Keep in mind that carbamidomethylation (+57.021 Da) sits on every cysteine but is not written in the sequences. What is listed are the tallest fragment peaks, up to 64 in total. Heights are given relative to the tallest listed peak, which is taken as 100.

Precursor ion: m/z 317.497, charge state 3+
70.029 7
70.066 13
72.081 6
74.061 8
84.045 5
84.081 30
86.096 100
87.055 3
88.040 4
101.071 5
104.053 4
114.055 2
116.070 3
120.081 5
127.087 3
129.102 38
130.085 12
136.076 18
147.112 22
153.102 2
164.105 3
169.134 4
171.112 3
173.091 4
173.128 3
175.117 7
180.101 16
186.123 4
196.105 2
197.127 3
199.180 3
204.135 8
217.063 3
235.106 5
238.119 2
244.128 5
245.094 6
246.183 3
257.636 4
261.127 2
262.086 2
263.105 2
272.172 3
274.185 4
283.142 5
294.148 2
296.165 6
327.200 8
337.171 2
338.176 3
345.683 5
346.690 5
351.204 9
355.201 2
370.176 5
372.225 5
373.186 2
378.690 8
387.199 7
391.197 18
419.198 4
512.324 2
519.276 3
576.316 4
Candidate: LM(ox)NGKPM(ox)K
Estimated confidence: 99%
Close rivals: nothing close
Monoisotopic mass: 949.4725 Da; Intensity explained: 59%; Bond coverage: 6 of 7; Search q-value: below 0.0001; Organism: Saccharomyces cerevisiae; Order not fixed by the main ion series: G4-K5
Peak assignments: immonium L/I = 86.096, y1-18 = 129.102, immonium K-17 = 84.081, y1 = 147.112, y3 = 391.197, immonium P = 70.066, y1-17 = 130.085, y1^2 = 74.061, y3-64 = 327.200, y7-64^2 = 387.199, parent-64^3 = 296.165, y6^2 = 345.683, y5 = 576.316, y7^2 = 419.198, immonium M = 104.053, immonium N = 87.055, b2-64 = 197.127, y3-64^2 = 164.105, y3^2 = 196.105, y6-17^2 = 337.171, y2 = 294.148, b2 = 261.127

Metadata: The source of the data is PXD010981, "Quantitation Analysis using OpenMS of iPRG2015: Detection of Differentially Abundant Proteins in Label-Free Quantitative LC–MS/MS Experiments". Organism: Saccharomyces cerevisiae. The sample: strain: S288c (ATCC 204508); material: tryptic digest of whole cells with spiked-in protein digests; spike-in mixture: sample 1. Proteins were digested with trypsin. Instrument: Q Exactive, HCD.